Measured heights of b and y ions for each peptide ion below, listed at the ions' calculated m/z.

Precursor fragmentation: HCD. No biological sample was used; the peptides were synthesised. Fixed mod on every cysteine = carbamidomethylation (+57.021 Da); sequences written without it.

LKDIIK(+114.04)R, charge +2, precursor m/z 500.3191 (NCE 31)
    758.452 100 [y5]
    443.777 33 [y6++]
    643.425 20 [y4]
    530.341 17 [y3]
    242.186 9 [b2]
    357.213 9 [b3]
    417.257 7 [y2]
    175.119 6 [y1]
    886.547 5 [y6]
    470.297 2 [b4]

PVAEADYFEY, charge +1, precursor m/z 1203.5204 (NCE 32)
    583.272 100 [b6]
    397.208 67 [b4]
    268.166 57 [b3]
    197.128 50 [b2]
    468.245 31 [b5]
    746.336 23 [b7]
    893.404 6 [b8]
    1022.447 5 [b9]
    182.081 2 [y1]
    458.192 2 [y3]

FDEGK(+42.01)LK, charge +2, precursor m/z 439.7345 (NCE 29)
    731.393 100 [y6]
    616.366 82 [y5]
    487.324 48 [y4]
    263.103 47 [b2]
    260.197 23 [y2]
    147.113 14 [y1]
    430.302 7 [y3]
    392.145 2 [b3]

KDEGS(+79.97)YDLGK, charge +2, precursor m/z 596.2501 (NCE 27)
    317.218 100 [y3]
    204.134 57 [y2]
    1063.398 52 [y9]
    875.282 51 [b7]
    147.113 32 [y1]
    595.309 24 [y5]
    244.129 22 [b2]
    988.366 16 [b8]
    1045.387 12 [b9]
    432.245 11 [y4]
    762.307 8 [y6]
    819.328 8 [y7]
    373.172 7 [b3]
    430.193 7 [b4]

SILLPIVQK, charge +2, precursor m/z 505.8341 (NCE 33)
    584.377 100 [y5]
    201.123 57 [b2]
    810.545 45 [y7]
    314.207 33 [b3]
    697.461 28 [y6]
    374.240 22 [y3]
    292.692 15 [y5++]
    275.171 13 [y2]
    147.113 4 [y1]
    487.324 3 [y4]

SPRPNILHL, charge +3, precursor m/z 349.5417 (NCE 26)
    480.293 100 [y8++]
    269.161 46 [y2]
    431.767 27 [y7++]
    382.245 20 [y3]
    552.289 17 [b5]
    341.193 11 [b3]
    132.102 10 [y1]
    353.716 10 [y6++]
    778.457 9 [b7]
    706.425 7 [y6]
    665.373 6 [b6]
    171.100 5 [b3++]
    495.329 5 [y4]
    609.372 4 [y5]
    185.092 2 [b2]
    276.648 2 [b5++]
    248.168 1 [y4++]
    458.262 1 [b8++]

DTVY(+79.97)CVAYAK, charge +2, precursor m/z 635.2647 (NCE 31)
    954.379 100 [y7]
    527.227 40 [y8++]
    452.250 33 [y4]
    711.349 33 [y6]
    381.213 32 [y3]
    1053.448 27 [y8]
    217.082 25 [b2]
    218.150 25 [y2]
    147.113 21 [y1]
    551.319 12 [y5]
    559.180 4 [b4]
    316.150 3 [b3]
    577.751 3 [y9++]
    719.211 1 [b5]
    818.279 1 [b6]

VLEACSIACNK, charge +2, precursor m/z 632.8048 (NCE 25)
    1052.450 100 [y9]
    213.160 85 [b2]
    923.407 69 [y8]
    852.370 52 [y7]
    492.223 48 [y4]
    692.340 41 [y6]
    342.202 32 [b3]
    421.186 24 [y3]
    583.271 20 [y10++]
    413.239 15 [b4]
    605.308 15 [y5]
    526.729 14 [y9++]
    261.156 10 [y2]
    1165.534 8 [y10]
    426.689 7 [y7++]
    573.270 5 [b5]
    147.113 4 [y1]
    462.207 3 [y8++]
    660.302 3 [b6]
    773.386 3 [b7]
    844.423 3 [b8]
    1004.454 1 [b9]

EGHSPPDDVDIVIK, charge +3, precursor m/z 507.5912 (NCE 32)
    587.376 100 [y5]
    260.197 42 [y2]
    835.322 39 [b8]
    411.162 30 [b4]
    359.265 29 [y3]
    801.472 28 [y7]
    147.113 26 [y1]
    472.349 26 [y4]
    686.445 23 [y6]
    508.215 19 [b5]
    916.499 15 [y8]
    418.164 13 [b8++]
    324.130 12 [b3]
    507.279 11 [y9++]
    1049.417 7 [b10]
    720.295 6 [b7]
    360.651 5 [b7++]
    254.611 4 [b5++]
    525.212 3 [b10++]
    555.806 3 [y10++]
    1013.551 3 [y9]
    343.726 2 [y6++]
    1162.501 2 [b11]
    467.699 1 [b9++]

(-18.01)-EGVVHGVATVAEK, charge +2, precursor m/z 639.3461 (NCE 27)
    456.251 100 [y9++]
    774.436 79 [y8]
    504.257 53 [b5]
    147.113 31 [y1]
    347.193 27 [y3]
    911.495 27 [y9]
    660.346 24 [b7]
    1002.537 24 [b11]
    618.346 23 [y6]
    1131.579 22 [b12]
    276.155 20 [y2]
    505.785 18 [y10++]
    561.278 14 [b6]
    931.500 13 [b10]
    731.383 12 [b8]
    832.431 11 [b9]
    717.414 10 [y7]
    547.309 9 [y5]
    446.261 6 [y4]
    501.772 5 [b11++]
    268.129 3 [b3]
    367.198 3 [b4]
    466.253 3 [b10++]
    416.719 2 [b9++]
    555.319 1 [y11++]
    1010.563 1 [y10]

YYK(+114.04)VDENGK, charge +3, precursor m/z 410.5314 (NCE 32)
    562.247 100 [y5]
    661.315 83 [y6]
    204.134 39 [y2]
    318.177 35 [y3]
    447.220 35 [y4]
    569.272 21 [b3]
    147.113 14 [y1]
    327.134 10 [b2]
    452.230 5 [y7++]
    903.453 4 [y7]
    285.140 3 [b3++]
    533.762 3 [y8++]

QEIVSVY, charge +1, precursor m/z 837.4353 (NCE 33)
    258.108 100 [b2]
    371.193 81 [b3]
    470.261 9 [b4]
    182.081 5 [y1]
    281.150 5 [y2]
    557.293 4 [b5]
    656.361 2 [b6]

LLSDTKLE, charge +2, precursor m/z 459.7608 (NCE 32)
    692.346 100 [y6]
    490.287 39 [y4]
    227.175 37 [b2]
    389.239 28 [y3]
    805.430 19 [y7]
    658.377 15 [b6]
    605.314 13 [y5]
    148.060 9 [y1]
    261.145 7 [y2]
    314.207 2 [b3]